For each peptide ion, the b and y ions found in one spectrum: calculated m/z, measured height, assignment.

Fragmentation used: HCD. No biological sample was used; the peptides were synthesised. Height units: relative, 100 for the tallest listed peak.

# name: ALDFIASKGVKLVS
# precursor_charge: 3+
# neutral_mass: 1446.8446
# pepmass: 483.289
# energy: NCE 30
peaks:
106.050 | 8 [y1]
185.128 | 44 [b2]
205.118 | 17 [y2]
300.155 | 13 [b3]
318.202 | 2 [y3]
365.745 | 2 [y7++]
409.261 | 4 [y8++]
444.779 | 14 [y9++]
446.297 | 8 [y4]
447.224 | 14 [b4]
501.321 | 24 [y10++]
574.856 | 26 [y11++]
602.387 | 10 [y6]
622.374 | 2 [b12++]
632.369 | 100 [y12++]
688.911 | 15 [y13++]
730.482 | 7 [y7]
817.514 | 18 [y8]
888.551 | 27 [y9]
1001.635 | 7 [y10]

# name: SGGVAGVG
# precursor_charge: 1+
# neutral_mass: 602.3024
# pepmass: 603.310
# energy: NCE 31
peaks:
175.108 | 5 [y2]
202.082 | 5 [b3]
232.129 | 2 [y3]
301.151 | 29 [b4]
303.166 | 30 [y4]
372.188 | 54 [b5]
402.235 | 2 [y5]
429.209 | 57 [b6]
459.256 | 2 [y6]
528.278 | 100 [b7]

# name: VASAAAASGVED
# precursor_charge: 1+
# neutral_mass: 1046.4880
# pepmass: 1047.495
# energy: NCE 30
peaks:
171.113 | 4 [b2]
258.145 | 9 [b3]
263.087 | 20 [y2]
329.182 | 19 [b4]
362.156 | 8 [y3]
400.219 | 57 [b5]
419.177 | 5 [y4]
471.256 | 100 [b6]
506.209 | 23 [y5]
542.293 | 62 [b7]
577.246 | 29 [y6]
629.325 | 22 [b8]
648.284 | 19 [y7]
686.347 | 61 [b9]
719.321 | 9 [y8]
785.415 | 28 [b10]
914.458 | 6 [b11]

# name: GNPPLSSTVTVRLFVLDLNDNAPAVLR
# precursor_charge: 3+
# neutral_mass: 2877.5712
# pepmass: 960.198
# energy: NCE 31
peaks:
172.072 | 21 [b2]
175.119 | 14 [y1]
269.124 | 7 [b3]
288.203 | 7 [y2]
555.361 | 29 [y5]
626.398 | 7 [y6]
740.441 | 29 [y7]
855.468 | 14 [y8]
913.518 | 7 [y16++]
963.052 | 7 [y17++]
969.511 | 21 [y9]
1013.576 | 14 [y18++]
1063.110 | 14 [y19++]
1082.595 | 29 [y10]
1113.634 | 21 [y20++]
1157.150 | 36 [y21++]
1197.622 | 14 [y11]
1200.666 | 64 [y22++]
1257.208 | 21 [y23++]
1305.734 | 100 [y24++]
1310.706 | 14 [y12]
1354.261 | 14 [y25++]

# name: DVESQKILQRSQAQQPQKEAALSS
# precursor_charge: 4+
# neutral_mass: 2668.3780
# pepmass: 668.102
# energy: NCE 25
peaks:
106.050 | 43 [y1]
193.082 | 89 [y2]
215.103 | 14 [b2]
344.145 | 5 [b3]
465.748 | 8 [y9++]
537.953 | 5 [b14+++]
580.639 | 5 [b15+++]
599.333 | 5 [b10++]
706.878 | 5 [b12++]
741.389 | 8 [b19+++]
742.397 | 14 [b13++]
765.068 | 22 [b20+++]
788.747 | 57 [b21+++]
800.415 | 5 [b7]
806.426 | 43 [b14++]
814.921 | 8 [y15++]
819.102 | 3 [y22+++]
826.442 | 65 [b22+++]
855.452 | 14 [b23+++]
870.455 | 100 [b15++]
918.982 | 3 [b16++]
930.489 | 11 [y9]
983.011 | 27 [b17++]
992.035 | 11 [y18++]
1047.059 | 5 [b18++]
1111.580 | 3 [b19++]
1182.617 | 3 [b21++]

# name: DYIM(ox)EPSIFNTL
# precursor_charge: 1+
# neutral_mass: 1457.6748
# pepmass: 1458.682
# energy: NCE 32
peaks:
279.098 | 59 [b2]
392.182 | 100 [b3]
539.217 | 90 [b4]
668.260 | 65 [b5]
791.430 | 67 [y7]
852.344 | 13 [b7]
965.428 | 19 [b8]

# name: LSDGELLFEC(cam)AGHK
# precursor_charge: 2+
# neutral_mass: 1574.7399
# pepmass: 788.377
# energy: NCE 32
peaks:
147.113 | 6 [y1]
201.123 | 12 [b2]
284.172 | 11 [y2]
316.150 | 6 [b3]
341.193 | 15 [y3]
373.172 | 5 [b4]
412.230 | 10 [y4]
424.690 | 1 [y7++]
481.232 | 3 [y8++]
502.214 | 23 [b5]
537.774 | 3 [y9++]
572.261 | 22 [y5]
615.298 | 13 [b6]
630.806 | 4 [y11++]
688.319 | 4 [y12++]
701.304 | 32 [y6]
728.383 | 2 [b7]
731.835 | 3 [y13++]
848.372 | 100 [y7]
961.456 | 69 [y8]
1074.540 | 46 [y9]
1203.583 | 7 [y10]
1260.604 | 12 [y11]
1375.631 | 19 [y12]
1462.663 | 6 [y13]

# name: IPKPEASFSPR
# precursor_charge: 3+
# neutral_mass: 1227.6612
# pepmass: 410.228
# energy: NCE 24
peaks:
175.119 | 2 [y1]
211.144 | 1 [b2]
253.640 | 3 [y4++]
272.172 | 6 [y2]
297.156 | 2 [y5++]
318.689 | 1 [b6++]
359.204 | 17 [y3]
445.722 | 42 [y8++]
506.272 | 14 [y4]
509.769 | 21 [y9++]
558.296 | 100 [y10++]
565.334 | 1 [b5]
593.304 | 11 [y5]
636.372 | 3 [b6]
664.341 | 8 [y6]
723.404 | 3 [b7]
793.384 | 3 [y7]
890.437 | 96 [y8]

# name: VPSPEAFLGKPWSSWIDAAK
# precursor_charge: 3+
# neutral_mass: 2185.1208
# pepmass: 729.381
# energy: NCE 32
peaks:
147.113 | 23 [y1]
197.128 | 40 [b2]
218.150 | 17 [y2]
284.160 | 17 [b3]
289.187 | 33 [y3]
381.213 | 2 [b4]
404.214 | 20 [y4]
517.298 | 17 [y5]
580.790 | 53 [y10++]
581.293 | 42 [b6]
644.838 | 6 [y11++]
655.351 | 2 [b12++]
673.349 | 13 [y12++]
703.377 | 12 [y6]
728.361 | 11 [b7]
729.891 | 12 [y13++]
742.383 | 12 [b14++]
790.409 | 18 [y7]
803.425 | 17 [y14++]
838.943 | 36 [y15++]
841.445 | 8 [b8]
877.441 | 44 [y8]
898.467 | 5 [b9]
903.465 | 15 [y16++]
949.478 | 2 [b17++]
951.991 | 59 [y17++]
995.507 | 40 [y18++]
1026.562 | 7 [b10]
1044.033 | 12 [y19++]
1063.521 | 18 [y9]
1160.573 | 100 [y10]
1288.668 | 5 [y11]
1345.690 | 19 [y12]
1458.774 | 7 [y13]
1605.842 | 2 [y14]
1676.880 | 1 [y15]